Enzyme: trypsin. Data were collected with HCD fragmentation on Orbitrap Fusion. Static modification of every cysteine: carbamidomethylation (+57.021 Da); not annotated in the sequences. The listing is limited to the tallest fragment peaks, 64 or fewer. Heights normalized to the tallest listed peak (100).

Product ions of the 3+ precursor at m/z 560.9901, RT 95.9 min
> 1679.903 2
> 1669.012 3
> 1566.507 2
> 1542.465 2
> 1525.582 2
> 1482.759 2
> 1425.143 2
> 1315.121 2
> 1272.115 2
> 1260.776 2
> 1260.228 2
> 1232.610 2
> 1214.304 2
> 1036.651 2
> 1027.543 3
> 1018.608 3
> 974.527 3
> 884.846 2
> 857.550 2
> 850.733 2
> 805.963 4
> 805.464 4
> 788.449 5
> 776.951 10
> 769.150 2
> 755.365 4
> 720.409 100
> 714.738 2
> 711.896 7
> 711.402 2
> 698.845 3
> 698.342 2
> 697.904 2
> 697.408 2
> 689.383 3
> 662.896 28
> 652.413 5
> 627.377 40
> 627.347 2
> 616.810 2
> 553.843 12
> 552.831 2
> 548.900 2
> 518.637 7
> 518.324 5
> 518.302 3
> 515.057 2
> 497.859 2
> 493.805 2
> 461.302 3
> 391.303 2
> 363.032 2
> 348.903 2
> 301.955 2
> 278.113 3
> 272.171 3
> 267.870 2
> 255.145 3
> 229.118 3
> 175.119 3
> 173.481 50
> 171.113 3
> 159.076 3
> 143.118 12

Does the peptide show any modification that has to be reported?
Yes, report deamidation on N4.

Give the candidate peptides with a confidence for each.
- AGLN[Deamidated]AFANLRPAIVPR	confident

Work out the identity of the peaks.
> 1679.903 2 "unassigned"
> 1669.012 3 "unassigned"
> 1566.507 2 "unassigned"
> 1542.465 2 "unassigned"
> 1525.582 2 "unassigned"
> 1482.759 2 "unassigned"
> 1425.143 2 "unassigned"
> 1315.121 2 "unassigned"
> 1272.115 2 "unassigned"
> 1260.776 2 "unassigned"
> 1260.228 2 "unassigned"
> 1232.610 2 "unassigned"
> 1214.304 2 "unassigned"
> 1036.651 2 "unassigned"
> 1027.543 3 "unassigned"
> 1018.608 3 "y9-NH3"
> 974.527 3 "unassigned"
> 884.846 2 "unassigned"
> 857.550 2 "unassigned"
> 850.733 2 "unassigned"
> 805.963 4 "y15 2+ isotope"
> 805.464 4 "y15 2+"
> 788.449 5 "unassigned"
> 776.951 10 "y14 2+"
> 769.150 2 "unassigned"
> 755.365 4 "unassigned"
> 720.409 100 "y13 2+"
> 714.738 2 "unassigned"
> 711.896 7 "y13-NH3 2+"
> 711.402 2 "unassigned"
> 698.845 3 "unassigned"
> 698.342 2 "unassigned"
> 697.904 2 "unassigned"
> 697.408 2 "unassigned"
> 689.383 3 "unassigned"
> 662.896 28 "y12 2+"
> 652.413 5 "y6"
> 627.377 40 "y11 2+"
> 627.347 2 "unassigned"
> 616.810 2 "unassigned"
> 553.843 12 "y10 2+"
> 552.831 2 "unassigned"
> 548.900 2 "unassigned"
> 518.637 7 "unassigned"
> 518.324 5 "y9 2+"
> 518.302 3 "y14 3+"
> 515.057 2 "unassigned"
> 497.859 2 "unassigned"
> 493.805 2 "unassigned"
> 461.302 3 "y8 2+"
> 391.303 2 "unassigned"
> 363.032 2 "unassigned"
> 348.903 2 "unassigned"
> 301.955 2 "unassigned"
> 278.113 3 "unassigned"
> 272.171 3 "y2"
> 267.870 2 "unassigned"
> 255.145 3 "y2-NH3"
> 229.118 3 "internal LN[Deamidated]"
> 175.119 3 "y1"
> 173.481 50 "unassigned"
> 171.113 3 "internal GL"
> 159.076 3 "unassigned"
> 143.118 12 "internal GL-CO"